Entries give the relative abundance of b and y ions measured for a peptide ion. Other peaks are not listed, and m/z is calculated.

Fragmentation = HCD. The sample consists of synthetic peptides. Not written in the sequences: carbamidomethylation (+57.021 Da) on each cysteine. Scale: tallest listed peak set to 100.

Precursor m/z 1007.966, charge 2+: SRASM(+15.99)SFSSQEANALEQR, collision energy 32
175.12 55 y1
303.18 100 y2
432.22 18 y3
616.34 18 y5
730.38 9 y6
735.82 18 b14 2+
801.42 45 y7
930.46 14 y8
1058.52 14 y9
1145.55 36 y10
1214.51 14 b11
1232.59 32 y11
1379.66 27 y12
1466.69 27 y13
1583.71 14 b15
1712.75 27 b16

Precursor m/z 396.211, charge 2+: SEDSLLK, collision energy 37
147.11 85 y1
217.08 45 b2
260.20 100 y2
332.11 27 b3
373.28 15 y3
419.14 3 b4
460.31 28 y4
575.34 44 y5
704.38 9 y6

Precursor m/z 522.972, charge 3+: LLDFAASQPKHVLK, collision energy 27
147.11 4 y1
227.18 21 b2
260.20 7 y2
342.20 6 b3
359.27 1 y3
361.24 2 y6 2+
468.78 6 y8 2+
489.27 1 b4
496.32 2 y4
504.30 7 y9 2+
539.82 13 y10 2+
560.31 2 b5
613.36 18 y11 2+
624.42 5 y5
631.34 2 b6
654.36 5 b12 2+
670.87 100 y12 2+
710.90 2 b13 2+
718.38 3 b7
721.47 9 y6
727.41 36 y13 2+
849.53 3 y7
936.56 10 y8
1007.60 4 y9
1078.64 2 y10

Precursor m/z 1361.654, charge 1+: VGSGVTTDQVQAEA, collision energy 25
301.15 4 b4
400.22 4 b5
418.19 8 y4
501.27 6 b6
517.26 4 y5
602.31 6 b7
645.32 10 y6
717.34 23 b8
760.35 4 y7
845.40 47 b9
861.39 5 y8
944.47 100 b10
962.44 15 y9
1072.53 53 b11
1143.56 59 b12
1205.56 5 y12
1262.59 3 y13
1272.61 60 b13

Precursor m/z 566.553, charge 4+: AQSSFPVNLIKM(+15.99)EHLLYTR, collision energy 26
200.10 35 b2
287.14 4 b3
439.23 4 y3
549.31 3 y13 3+
552.31 6 y4
581.66 66 y14 3+
603.82 5 y9 2+
630.68 23 y15 3+
659.69 18 y16 3+
660.36 18 y10 2+
665.40 4 y5
688.70 100 y17 3+
716.90 4 y11 2+
773.92 12 y12 2+
823.46 4 y13 2+
871.98 39 y14 2+
945.52 4 y15 2+